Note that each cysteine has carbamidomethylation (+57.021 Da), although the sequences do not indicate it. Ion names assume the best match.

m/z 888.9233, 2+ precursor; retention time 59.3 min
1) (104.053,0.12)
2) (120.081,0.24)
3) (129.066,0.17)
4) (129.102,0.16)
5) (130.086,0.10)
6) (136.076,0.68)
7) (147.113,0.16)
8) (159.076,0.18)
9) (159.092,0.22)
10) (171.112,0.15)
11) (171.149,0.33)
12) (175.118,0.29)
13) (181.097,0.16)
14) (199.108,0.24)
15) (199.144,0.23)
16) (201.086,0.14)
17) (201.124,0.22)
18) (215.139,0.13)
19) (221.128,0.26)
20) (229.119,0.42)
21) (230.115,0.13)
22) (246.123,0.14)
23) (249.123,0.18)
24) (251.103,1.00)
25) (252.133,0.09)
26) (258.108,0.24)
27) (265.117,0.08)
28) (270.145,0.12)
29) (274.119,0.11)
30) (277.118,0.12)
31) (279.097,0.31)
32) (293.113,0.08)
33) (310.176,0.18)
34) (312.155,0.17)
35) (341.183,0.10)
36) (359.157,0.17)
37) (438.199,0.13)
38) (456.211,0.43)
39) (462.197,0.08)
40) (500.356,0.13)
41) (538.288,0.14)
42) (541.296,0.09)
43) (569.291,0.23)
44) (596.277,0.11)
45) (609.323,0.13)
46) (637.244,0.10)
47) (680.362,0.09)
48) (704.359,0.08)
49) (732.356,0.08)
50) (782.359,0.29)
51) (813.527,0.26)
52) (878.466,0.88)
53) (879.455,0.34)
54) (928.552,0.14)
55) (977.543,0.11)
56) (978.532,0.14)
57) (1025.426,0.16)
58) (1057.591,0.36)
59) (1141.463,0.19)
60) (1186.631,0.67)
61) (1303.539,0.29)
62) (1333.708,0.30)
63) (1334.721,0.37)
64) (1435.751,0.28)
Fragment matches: 147.113 [y1 +K]; 310.176 [y2 +Y]; 538.288 [y4 +DL]; 609.323 [y5 +A]; 680.362 [y6 +A]; 878.466 [y8 +PT]; 279.097 [b2 +DY]; 637.244 [b6]; 129.102 [y1-H2O]; 130.086 [y1-NH3]; 251.103 [a2]; 230.115 [int TGA]; 252.133 [int PTA-H2O]; 258.108 [int GAE]; 270.145 [int PTA]; 341.183 [int PTAA]; 359.157 [int TGAE]; 456.211 [int PTAAD]; 569.291 [int PTAADL]; 136.076 [immonium Y]
Leading candidate: DYTGAEYVPTAADLYK
ID confidence: confident
Mods: none | Molecular formula: C81H117N17O28 | Mass error: +3.7 ppm | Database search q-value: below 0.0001 | Precursor neutral mass: 1775.832 Da | Residues the ladder does not order: D1-Y2, T3-E6, Y7-V8, P9-T10, D13-L14
Apparently also in the isolation window: IDITFEEDANKLIVR, charge 2, m/z 888.48; its peaks: 175.118 [y1]; 229.119 [b2]; 500.356 [y4]; 813.527 [y7]; 928.552 [y8]; 1333.708 [y11]

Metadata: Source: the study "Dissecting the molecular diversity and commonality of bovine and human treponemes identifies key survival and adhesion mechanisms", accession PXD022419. Conditions of this sample: material: cell pellet. The peptides come from proteins digested with trypsin. Acquisition was done on Q Exactive.